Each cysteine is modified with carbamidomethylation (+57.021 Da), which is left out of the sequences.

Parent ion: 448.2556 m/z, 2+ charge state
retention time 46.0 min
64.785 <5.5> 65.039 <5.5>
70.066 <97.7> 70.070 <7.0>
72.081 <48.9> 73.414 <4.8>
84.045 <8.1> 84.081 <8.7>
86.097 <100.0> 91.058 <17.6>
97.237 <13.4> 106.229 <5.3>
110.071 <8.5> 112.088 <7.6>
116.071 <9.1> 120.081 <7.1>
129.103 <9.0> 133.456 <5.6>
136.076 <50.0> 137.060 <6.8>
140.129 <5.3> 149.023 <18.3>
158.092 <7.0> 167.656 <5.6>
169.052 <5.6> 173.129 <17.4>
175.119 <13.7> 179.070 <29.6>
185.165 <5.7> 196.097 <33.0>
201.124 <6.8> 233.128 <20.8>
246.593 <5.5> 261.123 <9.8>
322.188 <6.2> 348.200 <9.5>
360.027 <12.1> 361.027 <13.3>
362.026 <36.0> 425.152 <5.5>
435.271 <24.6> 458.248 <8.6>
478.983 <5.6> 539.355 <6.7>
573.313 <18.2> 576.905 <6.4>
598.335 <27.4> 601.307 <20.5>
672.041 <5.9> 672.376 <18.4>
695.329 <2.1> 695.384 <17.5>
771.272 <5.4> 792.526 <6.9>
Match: TVPYIFR
Chance of being right: 0.95
Other contenders: none
Chemical formula: C44H66N10O10
Monoisotopic mass: 894.4963 Da
Cleavages seen: 5 of 6
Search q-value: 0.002
Precursor neutral mass: 894.497 Da
Order taken from the database: T1-V2
Marked peaks: 70.066 (immonium P); 72.081 (immonium V); 86.097 (immonium L/I); 112.088 (immonium R-NH3); 120.081 (immonium F); 136.076 (immonium Y); 158.092 (y1-NH3+); 173.129 (a2+); 175.119 (y1+); 201.124 (b2+); 233.128 (int PY-CO); 261.123 (int PY); 322.188 (y2+); 348.200 (y5++); 435.271 (y3+); 598.335 (y4+); 695.384 (y5+)

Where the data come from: Sample from Rattus rattus. Exploratory bottom-up proteomics of rat limb bones to see how post-mortem conditions affect bone protein decay over short forensic timescales. Whole carcasses and excised fleshed limbs were exposed on a plastic surface, and defleshed bones were buried in soil. Samples were retrieved at intervals over 28 weeks, with 0-week controls. Bone decalcified in 10% formic acid; the insoluble pellet was extracted with guanidine hydrochloride, buffer-exchanged, reduced, alkylated, trypsin-digested and C18-desalted; nanoLC-MS/MS on a Q Exactive Plus with a top-10 DDA method. The peptides come from proteins digested with trypsin.